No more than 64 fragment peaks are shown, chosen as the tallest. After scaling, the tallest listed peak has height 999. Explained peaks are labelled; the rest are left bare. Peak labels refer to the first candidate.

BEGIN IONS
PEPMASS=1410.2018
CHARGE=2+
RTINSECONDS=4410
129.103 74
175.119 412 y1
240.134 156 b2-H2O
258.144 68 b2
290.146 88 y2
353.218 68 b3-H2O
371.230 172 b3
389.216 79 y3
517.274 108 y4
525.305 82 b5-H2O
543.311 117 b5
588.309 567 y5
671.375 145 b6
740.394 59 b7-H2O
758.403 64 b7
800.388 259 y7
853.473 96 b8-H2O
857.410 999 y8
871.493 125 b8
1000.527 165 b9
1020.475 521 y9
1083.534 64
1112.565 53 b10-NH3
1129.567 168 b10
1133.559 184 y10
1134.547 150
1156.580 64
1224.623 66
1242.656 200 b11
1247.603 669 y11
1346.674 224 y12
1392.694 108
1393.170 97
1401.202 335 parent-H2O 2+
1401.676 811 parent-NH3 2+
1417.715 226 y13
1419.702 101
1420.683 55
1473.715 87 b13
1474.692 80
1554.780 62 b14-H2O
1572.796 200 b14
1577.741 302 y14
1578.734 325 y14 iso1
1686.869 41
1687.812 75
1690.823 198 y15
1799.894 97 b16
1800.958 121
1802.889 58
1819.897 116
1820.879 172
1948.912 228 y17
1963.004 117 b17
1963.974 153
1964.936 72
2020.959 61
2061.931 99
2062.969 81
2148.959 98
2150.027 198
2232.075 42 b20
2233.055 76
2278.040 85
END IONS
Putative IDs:
1. EKITAQSIEELC[Carbamidomethyl]AVNLYGPDAQVDR | confident
Chemical formula: C120H195N33O43S
Theoretical neutral mass: 2818.3807 Da
Precursor error: +3.0 ppm
Matched intensity: 79%
Organism: Homo sapiens
Neutral mass: 2818.389 Da

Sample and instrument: Sample: Homo sapiens. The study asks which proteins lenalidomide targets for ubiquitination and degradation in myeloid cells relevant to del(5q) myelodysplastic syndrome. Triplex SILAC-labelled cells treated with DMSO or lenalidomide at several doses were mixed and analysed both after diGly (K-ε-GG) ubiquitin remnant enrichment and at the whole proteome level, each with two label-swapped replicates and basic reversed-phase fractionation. Conditions of this sample: extract: whole proteome; method: triplex SILAC (light/medium/heavy), basic reversed-phase fractionation, Q Exactive; silac mix: light DMSO, medium lenalidomide 1 uM, heavy lenalidomide 10 uM; fraction: 04. Digestion was done with trypsin. The peptide ions were fragmented by HCD.